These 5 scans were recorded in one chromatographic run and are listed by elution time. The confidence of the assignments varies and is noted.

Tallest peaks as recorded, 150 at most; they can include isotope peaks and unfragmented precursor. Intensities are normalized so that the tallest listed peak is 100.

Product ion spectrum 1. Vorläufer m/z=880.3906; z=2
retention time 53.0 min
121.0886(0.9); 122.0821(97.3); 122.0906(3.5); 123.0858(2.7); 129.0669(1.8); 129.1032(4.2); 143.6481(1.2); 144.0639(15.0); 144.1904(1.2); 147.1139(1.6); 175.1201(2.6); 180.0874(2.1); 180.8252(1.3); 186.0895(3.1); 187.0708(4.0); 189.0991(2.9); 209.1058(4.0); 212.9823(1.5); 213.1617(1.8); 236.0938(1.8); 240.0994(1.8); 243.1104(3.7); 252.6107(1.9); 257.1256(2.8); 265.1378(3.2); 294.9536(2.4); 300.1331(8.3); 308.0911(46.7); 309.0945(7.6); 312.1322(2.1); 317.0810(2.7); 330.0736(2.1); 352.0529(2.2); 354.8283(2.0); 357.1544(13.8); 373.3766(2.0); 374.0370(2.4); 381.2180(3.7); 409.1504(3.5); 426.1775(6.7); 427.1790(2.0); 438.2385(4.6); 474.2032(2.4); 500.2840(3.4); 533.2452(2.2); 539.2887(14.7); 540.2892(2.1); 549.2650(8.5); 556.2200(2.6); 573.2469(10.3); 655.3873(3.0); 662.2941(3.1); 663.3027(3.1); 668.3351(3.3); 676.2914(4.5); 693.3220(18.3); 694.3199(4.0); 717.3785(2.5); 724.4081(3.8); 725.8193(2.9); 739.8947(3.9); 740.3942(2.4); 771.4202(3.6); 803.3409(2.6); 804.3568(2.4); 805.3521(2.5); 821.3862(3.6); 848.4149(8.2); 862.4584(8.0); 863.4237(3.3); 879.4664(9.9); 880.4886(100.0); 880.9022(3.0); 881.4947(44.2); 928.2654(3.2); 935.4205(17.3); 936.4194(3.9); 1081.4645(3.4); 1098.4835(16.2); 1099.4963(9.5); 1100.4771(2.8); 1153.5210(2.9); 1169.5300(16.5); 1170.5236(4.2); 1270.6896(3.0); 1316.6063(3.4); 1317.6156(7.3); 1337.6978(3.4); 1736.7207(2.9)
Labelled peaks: [(129.1032, "y1-H2O"), (147.1139, "y1"), (243.1104, "internal GQG"), (300.1331, "b3"), (357.1544, "b4"), (426.1775, "b5-H2O"), (427.1790, "b5-H2O M+1"), (549.2650, "y5"), (573.2469, "b6-H2O"), (662.2941, "b7"), (676.2914, "y7-NH3"), (693.3220, "y7"), (694.3199, "y7 M+1"), (804.3568, "y8-NH3"), (821.3862, "y8"), (935.4205, "y9"), (936.4194, "y9 M+1"), (1081.4645, "y10-NH3"), (1098.4835, "y10"), (1099.4963, "y10 M+1"), (1169.5300, "y11"), (1170.5236, "y11 M+1"), (1316.6063, "y12")]
Peptide matches:
* [+43.0058]-AGQGSFAYNQGSSSNNK - 0.75

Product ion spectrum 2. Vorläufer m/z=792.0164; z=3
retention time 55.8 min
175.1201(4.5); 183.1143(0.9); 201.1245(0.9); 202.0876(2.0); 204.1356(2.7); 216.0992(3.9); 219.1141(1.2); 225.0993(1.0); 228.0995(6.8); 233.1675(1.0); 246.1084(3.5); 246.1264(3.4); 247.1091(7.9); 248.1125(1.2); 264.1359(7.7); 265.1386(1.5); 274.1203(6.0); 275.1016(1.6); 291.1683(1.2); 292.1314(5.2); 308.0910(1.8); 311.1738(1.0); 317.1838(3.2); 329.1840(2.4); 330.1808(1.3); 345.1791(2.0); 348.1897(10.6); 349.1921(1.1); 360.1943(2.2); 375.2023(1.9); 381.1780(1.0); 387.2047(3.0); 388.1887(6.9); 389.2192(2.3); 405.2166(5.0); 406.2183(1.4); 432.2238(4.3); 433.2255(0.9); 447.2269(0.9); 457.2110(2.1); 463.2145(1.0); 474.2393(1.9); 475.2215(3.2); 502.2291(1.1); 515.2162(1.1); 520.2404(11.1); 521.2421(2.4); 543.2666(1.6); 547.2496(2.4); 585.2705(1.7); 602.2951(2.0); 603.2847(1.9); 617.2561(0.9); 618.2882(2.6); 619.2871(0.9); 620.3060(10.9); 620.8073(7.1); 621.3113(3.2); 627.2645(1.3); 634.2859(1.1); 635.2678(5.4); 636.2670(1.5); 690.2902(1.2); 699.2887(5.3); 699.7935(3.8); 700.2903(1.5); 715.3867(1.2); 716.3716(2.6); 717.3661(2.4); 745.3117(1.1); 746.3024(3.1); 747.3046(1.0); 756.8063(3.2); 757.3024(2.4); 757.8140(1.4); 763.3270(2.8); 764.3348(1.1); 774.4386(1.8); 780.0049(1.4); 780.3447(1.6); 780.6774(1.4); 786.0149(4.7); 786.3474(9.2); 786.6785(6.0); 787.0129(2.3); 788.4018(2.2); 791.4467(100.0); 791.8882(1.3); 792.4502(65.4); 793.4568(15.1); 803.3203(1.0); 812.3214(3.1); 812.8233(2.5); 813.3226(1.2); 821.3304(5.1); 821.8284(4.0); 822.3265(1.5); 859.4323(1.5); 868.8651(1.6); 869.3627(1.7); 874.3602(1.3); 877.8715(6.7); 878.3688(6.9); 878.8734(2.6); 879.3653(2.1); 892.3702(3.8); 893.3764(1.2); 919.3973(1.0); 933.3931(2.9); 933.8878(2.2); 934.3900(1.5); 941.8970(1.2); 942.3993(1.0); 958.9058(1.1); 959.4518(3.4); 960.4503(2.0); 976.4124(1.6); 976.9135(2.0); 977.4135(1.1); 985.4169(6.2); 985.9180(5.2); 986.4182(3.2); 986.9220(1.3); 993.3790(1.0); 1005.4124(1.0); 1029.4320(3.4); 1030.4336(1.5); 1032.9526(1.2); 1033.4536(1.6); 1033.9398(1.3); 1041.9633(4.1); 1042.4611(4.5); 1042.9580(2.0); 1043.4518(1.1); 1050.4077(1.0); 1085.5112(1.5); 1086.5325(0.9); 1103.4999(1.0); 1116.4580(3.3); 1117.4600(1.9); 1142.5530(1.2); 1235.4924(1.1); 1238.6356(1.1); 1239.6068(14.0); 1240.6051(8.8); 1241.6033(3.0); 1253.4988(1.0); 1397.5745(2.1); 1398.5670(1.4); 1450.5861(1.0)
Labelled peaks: [(183.1143, "internal LS-H2O"), (201.1245, "internal LS"), (204.1356, "y2"), (216.0992, "internal SQ"), (225.0993, "internal SH"), (264.1359, "a2"), (265.1386, "a2 M+1"), (274.1203, "b2-H2O"), (275.1016, "b2-NH3"), (292.1314, "b2"), (311.1738, "internal LSQ-H2O"), (329.1840, "internal LSQ"), (375.2023, "y4"), (387.2047, "b3-H2O"), (388.1887, "b3-NH3"), (405.2166, "b3"), (406.2183, "b3 M+1"), (474.2393, "b4-H2O"), (475.2215, "b4-NH3"), (515.2162, "y10++"), (547.2496, "y6"), (602.2951, "b5-H2O"), (603.2847, "b5-NH3"), (617.2561, "y7-NH3"), (620.3060, "b5"), (621.3113, "b5 M+1"), (627.2645, "y12++"), (634.2859, "y7"), (690.2902, "y14-H2O++"), (699.2887, "y14++"), (699.7935, "y14++ M+1"), (700.2903, "y14++ M+2"), (715.3867, "b6-H2O"), (716.3716, "b6-NH3"), (745.3117, "y8-H2O"), (746.3024, "y8-NH3"), (747.3046, "y8-NH3 M+1"), (756.8063, "y15++"), (757.3024, "y15++ M+1"), (763.3270, "y8"), (764.3348, "y8 M+1"), (786.0149, "prec-H2O+++"), (786.3474, "prec-NH3+++"), (786.6785, "prec-NH3+++ M+1"), (787.0129, "prec-NH3+++ M+2"), (812.3214, "y16-H2O++"), (812.8233, "y16-H2O++ M+1"), (813.3226, "y16-H2O++ M+2"), (821.3304, "y16++"), (821.8284, "y16++ M+1"), (822.3265, "y16++ M+2"), (868.8651, "y17-H2O++"), (869.3627, "y17-H2O++ M+1"), (874.3602, "y9-H2O"), (877.8715, "y17++"), (878.3688, "y17++ M+1"), (878.8734, "y17++ M+2"), (892.3702, "y9"), (893.3764, "y9 M+1"), (933.3931, "y18-NH3++"), (933.8878, "y18-NH3++ M+1"), (934.3900, "y18-NH3++ M+2"), (941.8970, "y18++"), (942.3993, "y18++ M+1"), (959.4518, "b8-H2O"), (960.4503, "b8-H2O M+1"), (976.4124, "y19-H2O++"), (976.9135, "y19-H2O++ M+1"), (977.4135, "y19-H2O++ M+2"), (985.4169, "y19++"), (985.9180, "y19++ M+1"), (986.4182, "y19++ M+2"), (986.9220, "y19++ M+3"), (1029.4320, "y10"), (1030.4336, "y10 M+1"), (1032.9526, "y20-H2O++"), (1033.4536, "y20-H2O++ M+1"), (1041.9633, "y20++"), (1042.4611, "y20++ M+1"), (1042.9580, "y20++ M+2"), (1043.4518, "y20++ M+3"), (1103.4999, "b10-H2O"), (1116.4580, "y11"), (1117.4600, "y11 M+1"), (1397.5745, "y14"), (1398.5670, "y14 M+1")]
Peptide matches:
* QYLSQLEDGSHSHEESGDGNGK - 0.99

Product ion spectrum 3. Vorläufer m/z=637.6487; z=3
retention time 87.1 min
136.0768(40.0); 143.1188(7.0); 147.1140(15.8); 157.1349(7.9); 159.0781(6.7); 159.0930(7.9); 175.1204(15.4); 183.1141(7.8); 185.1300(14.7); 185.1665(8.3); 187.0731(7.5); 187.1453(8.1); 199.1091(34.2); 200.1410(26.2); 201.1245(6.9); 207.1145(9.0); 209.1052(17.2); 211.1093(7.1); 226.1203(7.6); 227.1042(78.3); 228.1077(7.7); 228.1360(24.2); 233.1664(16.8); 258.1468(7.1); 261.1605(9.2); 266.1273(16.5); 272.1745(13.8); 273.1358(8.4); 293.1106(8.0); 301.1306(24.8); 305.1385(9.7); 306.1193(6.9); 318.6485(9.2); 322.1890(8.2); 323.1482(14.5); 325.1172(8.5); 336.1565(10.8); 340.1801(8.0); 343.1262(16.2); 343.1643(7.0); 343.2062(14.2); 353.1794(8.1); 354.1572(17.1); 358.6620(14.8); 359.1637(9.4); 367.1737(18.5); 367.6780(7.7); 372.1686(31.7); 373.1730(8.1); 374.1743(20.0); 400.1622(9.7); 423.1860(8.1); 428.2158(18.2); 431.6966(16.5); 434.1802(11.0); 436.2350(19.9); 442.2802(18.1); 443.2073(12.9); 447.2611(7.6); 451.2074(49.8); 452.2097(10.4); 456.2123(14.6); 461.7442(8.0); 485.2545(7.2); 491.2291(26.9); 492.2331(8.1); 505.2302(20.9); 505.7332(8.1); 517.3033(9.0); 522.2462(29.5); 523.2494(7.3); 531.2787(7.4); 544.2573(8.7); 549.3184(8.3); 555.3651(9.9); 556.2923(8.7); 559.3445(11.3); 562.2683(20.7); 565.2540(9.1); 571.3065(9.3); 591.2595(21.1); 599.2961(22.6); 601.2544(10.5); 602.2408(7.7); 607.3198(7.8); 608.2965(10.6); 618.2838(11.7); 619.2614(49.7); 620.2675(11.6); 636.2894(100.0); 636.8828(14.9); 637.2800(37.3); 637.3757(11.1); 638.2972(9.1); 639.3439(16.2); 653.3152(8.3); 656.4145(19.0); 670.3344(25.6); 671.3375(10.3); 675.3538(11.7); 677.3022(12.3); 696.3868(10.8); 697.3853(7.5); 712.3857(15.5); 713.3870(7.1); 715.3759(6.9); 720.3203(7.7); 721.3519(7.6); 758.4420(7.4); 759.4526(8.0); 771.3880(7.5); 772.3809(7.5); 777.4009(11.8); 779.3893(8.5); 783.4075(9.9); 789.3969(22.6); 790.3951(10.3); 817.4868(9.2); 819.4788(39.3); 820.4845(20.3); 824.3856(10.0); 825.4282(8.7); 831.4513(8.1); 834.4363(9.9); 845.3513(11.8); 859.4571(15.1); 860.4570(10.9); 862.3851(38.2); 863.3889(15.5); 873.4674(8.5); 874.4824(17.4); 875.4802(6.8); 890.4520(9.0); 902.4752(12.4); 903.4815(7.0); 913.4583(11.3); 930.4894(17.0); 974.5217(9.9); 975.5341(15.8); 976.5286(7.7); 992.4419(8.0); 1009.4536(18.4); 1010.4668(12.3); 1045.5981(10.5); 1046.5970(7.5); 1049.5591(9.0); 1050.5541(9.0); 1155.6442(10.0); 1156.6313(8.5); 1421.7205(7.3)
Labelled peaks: [(136.0768, "immonium Y"), (305.1385, "b3-H2O"), (306.1193, "b3-NH3"), (318.6485, "b6++"), (322.1890, "internal LAH"), (323.1482, "b3"), (336.1565, "y3-H2O"), (358.6620, "b7-NH3++"), (359.1637, "b7-NH3++ M+1"), (367.1737, "b7++"), (367.6780, "b7++ M+1"), (372.1686, "internal AHY"), (373.1730, "internal AHY M+1"), (374.1743, "internal PEF"), (423.1860, "b8-NH3++"), (431.6966, "b8++"), (434.1802, "b4-NH3"), (436.2350, "internal NLAH"), (443.2073, "internal AHYA"), (451.2074, "b4"), (452.2097, "b4 M+1"), (485.2545, "internal LAHY"), (491.2291, "y4"), (492.2331, "y4 M+1"), (505.2302, "b9++"), (505.7332, "b9++ M+1"), (522.2462, "b5"), (523.2494, "b5 M+1"), (544.2573, "y5-H2O"), (562.2683, "y5"), (618.2838, "b6-H2O"), (619.2614, "b6-NH3"), (620.2675, "b6-NH3 M+1"), (675.3538, "y6"), (771.3880, "y7-H2O"), (779.3893, "b14++"), (789.3969, "y7"), (790.3951, "y7 M+1"), (845.3513, "b8-NH3"), (862.3851, "b8"), (863.3889, "b8 M+1"), (902.4752, "y8"), (903.4815, "y8 M+1"), (992.4419, "b9-NH3"), (1009.4536, "b9"), (1049.5591, "y9"), (1050.5541, "y9 M+1")]
Peptide matches:
* ANHQANPEFLNLAHYAT - 0.99

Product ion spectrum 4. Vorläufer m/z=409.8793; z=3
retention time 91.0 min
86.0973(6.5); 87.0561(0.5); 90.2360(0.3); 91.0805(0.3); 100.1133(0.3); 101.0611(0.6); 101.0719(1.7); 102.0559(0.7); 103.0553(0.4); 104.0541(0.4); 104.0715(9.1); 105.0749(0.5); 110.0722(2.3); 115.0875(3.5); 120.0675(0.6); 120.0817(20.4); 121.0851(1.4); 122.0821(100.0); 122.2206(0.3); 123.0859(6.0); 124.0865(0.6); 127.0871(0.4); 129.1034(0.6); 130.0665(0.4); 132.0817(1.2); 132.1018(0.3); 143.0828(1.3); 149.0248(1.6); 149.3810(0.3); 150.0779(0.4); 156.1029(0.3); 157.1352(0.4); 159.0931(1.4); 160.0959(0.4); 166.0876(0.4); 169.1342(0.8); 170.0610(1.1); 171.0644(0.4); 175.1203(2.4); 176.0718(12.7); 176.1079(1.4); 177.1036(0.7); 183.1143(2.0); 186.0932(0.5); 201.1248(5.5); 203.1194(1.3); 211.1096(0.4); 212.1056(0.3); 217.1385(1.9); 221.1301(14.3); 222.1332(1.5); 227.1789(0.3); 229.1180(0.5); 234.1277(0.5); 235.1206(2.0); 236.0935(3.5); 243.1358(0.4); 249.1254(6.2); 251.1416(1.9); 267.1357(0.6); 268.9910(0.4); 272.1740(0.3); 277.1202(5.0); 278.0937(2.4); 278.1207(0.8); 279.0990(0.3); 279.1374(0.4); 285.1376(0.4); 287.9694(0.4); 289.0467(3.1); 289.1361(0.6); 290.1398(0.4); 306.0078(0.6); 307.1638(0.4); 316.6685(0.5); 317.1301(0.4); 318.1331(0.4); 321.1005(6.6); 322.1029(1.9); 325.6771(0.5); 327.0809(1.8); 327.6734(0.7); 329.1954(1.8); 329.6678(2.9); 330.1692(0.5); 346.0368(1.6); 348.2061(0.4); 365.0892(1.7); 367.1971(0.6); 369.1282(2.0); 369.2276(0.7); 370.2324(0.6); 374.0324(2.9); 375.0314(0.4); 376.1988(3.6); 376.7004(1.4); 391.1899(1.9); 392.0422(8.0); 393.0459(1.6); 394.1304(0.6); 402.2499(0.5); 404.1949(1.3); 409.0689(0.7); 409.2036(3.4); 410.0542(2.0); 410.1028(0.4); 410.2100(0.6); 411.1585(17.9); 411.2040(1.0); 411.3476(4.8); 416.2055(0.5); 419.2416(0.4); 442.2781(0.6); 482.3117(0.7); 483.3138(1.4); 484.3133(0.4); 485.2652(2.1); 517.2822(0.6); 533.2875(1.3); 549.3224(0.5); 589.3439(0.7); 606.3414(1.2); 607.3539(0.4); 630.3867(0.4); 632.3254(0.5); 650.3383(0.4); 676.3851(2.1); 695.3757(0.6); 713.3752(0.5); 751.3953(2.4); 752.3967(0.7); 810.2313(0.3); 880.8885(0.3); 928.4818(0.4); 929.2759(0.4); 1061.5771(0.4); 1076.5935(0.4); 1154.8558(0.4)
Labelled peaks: -
Peptide matches: unassigned

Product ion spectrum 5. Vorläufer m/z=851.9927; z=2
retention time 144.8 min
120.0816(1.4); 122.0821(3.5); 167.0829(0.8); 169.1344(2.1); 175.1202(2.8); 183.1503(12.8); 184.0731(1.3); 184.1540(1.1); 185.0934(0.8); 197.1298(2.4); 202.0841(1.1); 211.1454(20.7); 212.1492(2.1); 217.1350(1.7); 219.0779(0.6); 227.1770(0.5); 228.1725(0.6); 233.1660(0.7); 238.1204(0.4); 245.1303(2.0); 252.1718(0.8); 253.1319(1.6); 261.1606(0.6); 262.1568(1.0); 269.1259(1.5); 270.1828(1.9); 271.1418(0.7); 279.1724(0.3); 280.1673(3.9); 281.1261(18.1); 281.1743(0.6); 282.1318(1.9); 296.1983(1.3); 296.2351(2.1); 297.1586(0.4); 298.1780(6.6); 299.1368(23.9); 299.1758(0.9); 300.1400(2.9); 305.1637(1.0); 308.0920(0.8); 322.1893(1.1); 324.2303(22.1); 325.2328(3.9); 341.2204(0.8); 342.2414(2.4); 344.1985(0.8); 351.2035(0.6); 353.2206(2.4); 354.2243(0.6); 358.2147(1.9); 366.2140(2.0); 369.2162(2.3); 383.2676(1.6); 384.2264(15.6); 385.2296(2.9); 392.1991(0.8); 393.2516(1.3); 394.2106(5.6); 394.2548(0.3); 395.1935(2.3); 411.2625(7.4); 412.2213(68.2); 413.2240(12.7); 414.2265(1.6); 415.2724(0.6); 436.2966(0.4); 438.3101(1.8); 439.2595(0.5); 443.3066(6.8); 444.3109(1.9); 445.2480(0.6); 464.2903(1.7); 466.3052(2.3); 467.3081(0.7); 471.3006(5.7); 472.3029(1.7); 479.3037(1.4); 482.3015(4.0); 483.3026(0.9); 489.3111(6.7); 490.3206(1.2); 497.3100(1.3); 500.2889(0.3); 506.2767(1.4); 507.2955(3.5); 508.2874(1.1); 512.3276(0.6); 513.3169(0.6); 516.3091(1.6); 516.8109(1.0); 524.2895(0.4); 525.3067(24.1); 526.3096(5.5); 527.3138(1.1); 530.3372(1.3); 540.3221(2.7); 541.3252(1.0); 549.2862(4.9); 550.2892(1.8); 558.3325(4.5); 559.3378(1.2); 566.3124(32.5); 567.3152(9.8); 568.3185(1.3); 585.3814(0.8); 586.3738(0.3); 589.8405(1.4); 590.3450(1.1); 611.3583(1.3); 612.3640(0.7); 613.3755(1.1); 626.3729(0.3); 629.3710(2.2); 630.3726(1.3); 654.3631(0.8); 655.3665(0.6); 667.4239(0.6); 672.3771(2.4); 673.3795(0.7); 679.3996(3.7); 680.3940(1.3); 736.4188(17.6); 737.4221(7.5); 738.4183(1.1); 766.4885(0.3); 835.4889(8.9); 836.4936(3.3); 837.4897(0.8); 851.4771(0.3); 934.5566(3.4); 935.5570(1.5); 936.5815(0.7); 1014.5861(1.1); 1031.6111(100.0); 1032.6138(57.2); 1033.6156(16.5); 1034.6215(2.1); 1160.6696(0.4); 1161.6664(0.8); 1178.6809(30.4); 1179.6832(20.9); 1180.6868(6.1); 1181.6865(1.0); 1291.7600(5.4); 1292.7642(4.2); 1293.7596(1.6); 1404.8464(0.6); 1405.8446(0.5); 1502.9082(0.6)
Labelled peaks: [(120.0816, "immonium F"), (167.0829, "internal SP-H2O"), (169.1344, "internal PV-CO"), (175.1202, "y1"), (183.1503, "internal PL-CO"), (184.0731, "b2-H2O"), (184.1540, "internal PL-CO M+1"), (185.0934, "internal SP"), (197.1298, "internal PV"), (202.0841, "b2"), (211.1454, "internal PL"), (212.1492, "internal PL M+1"), (217.1350, "internal FP-CO"), (227.1770, "internal LL"), (233.1660, "internal LF-CO"), (245.1303, "internal FP"), (261.1606, "internal LF"), (270.1828, "internal VGI"), (271.1418, "a3"), (280.1673, "internal SPL-H2O"), (281.1261, "b3-H2O"), (282.1318, "b3-H2O M+1"), (296.1983, "internal PVV"), (298.1780, "internal SPL"), (299.1368, "b3"), (300.1400, "b3 M+1"), (305.1637, "y2-NH3"), (322.1893, "y2"), (324.2303, "internal PLL"), (325.2328, "internal PLL M+1"), (344.1985, "internal FPV"), (353.2206, "internal PVVG"), (354.2243, "internal PVVG M+1"), (358.2147, "internal LFP"), (384.2264, "a4"), (385.2296, "a4 M+1"), (392.1991, "internal PFF"), (394.2106, "b4-H2O"), (411.2625, "internal SPLL"), (412.2213, "b4"), (413.2240, "b4 M+1"), (414.2265, "b4 M+2"), (466.3052, "internal PVVGI"), (467.3081, "internal PVVGI M+1"), (471.3006, "internal PLLF"), (472.3029, "internal PLLF M+1"), (497.3100, "a5"), (507.2955, "b5-H2O"), (516.3091, "y9++"), (516.8109, "y9++ M+1"), (525.3067, "b5"), (526.3096, "b5 M+1"), (527.3138, "b5 M+2"), (549.2862, "y4-NH3"), (550.2892, "y4-NH3 M+1"), (566.3124, "y4"), (567.3152, "y4 M+1"), (568.3185, "y4 M+2"), (589.8405, "y10++"), (590.3450, "y10++ M+1"), (654.3631, "b6-H2O"), (655.3665, "b6-H2O M+1"), (667.4239, "internal PLLFPV"), (672.3771, "b6"), (673.3795, "b6 M+1"), (679.3996, "y5"), (736.4188, "y6"), (737.4221, "y6 M+1"), (835.4889, "y7"), (836.4936, "y7 M+1"), (837.4897, "y7 M+2"), (934.5566, "y8"), (935.5570, "y8 M+1"), (1014.5861, "y9-NH3"), (1031.6111, "y9"), (1032.6138, "y9 M+1"), (1033.6156, "y9 M+2"), (1034.6215, "y9 M+3"), (1178.6809, "y10"), (1179.6832, "y10 M+1"), (1180.6868, "y10 M+2"), (1181.6865, "y10 M+3"), (1291.7600, "y11"), (1292.7642, "y11 M+1"), (1293.7596, "y11 M+2"), (1404.8464, "y12"), (1405.8446, "y12 M+1")]
Peptide matches:
* [+43.0058]-ASPLLFPVVGIPFFR - 0.85

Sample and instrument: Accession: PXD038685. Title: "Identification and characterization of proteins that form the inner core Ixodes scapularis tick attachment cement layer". Organisms in this study: Ixodes scapularis and Oryctolagus cuniculus. Protein digestion was performed with trypsin. MS used: Q Exactive HF.